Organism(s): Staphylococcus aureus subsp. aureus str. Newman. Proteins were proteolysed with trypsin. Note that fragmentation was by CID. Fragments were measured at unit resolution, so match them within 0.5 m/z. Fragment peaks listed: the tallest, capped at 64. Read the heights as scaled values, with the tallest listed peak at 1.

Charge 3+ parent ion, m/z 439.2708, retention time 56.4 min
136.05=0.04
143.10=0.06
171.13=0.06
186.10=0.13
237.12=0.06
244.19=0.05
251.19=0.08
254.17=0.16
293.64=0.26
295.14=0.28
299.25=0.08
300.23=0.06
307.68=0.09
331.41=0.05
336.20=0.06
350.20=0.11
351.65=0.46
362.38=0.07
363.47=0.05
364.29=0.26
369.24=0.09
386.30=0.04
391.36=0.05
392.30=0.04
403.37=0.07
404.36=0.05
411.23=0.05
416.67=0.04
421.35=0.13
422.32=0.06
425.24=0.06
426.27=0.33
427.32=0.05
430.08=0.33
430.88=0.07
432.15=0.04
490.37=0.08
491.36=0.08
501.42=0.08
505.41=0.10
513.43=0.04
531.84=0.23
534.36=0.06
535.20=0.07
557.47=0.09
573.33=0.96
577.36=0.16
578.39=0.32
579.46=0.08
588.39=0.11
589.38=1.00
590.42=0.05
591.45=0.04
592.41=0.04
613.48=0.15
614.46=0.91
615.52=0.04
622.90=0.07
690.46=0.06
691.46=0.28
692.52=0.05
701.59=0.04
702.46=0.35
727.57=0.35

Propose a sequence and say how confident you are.
1) AVK(+8.01)PPIIYGDVK(+8.01)	firm, 99%

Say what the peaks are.
589.38 y5+ | 573.33 y10++ | 614.46 b6+ | 351.65 y6++ | 727.57 b7+ | 702.46 y6+ | 426.27 y4+ | 295.14 y5++ | 364.29 b7++ | 531.84 b10++ | 254.17 y2+ | 505.41 y9++ | 307.68 b6++ | 369.24 y3+ | 501.42 b5+ | 622.90 y11++ | 171.13 b2+ | 427.32 y4+ isotope | 590.42 y5+ isotope | 136.05 imm Y | 615.52 b6+ isotope | 386.30 b4-H2O+

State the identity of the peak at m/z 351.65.
m/z 351.65 is due to y6++, that is, the last 6 residues (IYGDVK), charge 2+.

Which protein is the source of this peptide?
5-methyltetrahydropteroyltriglutamate--homocysteine methyltransferase (metE, A6QE38), residues 505 to 516.

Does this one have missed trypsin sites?
No missed cleavages.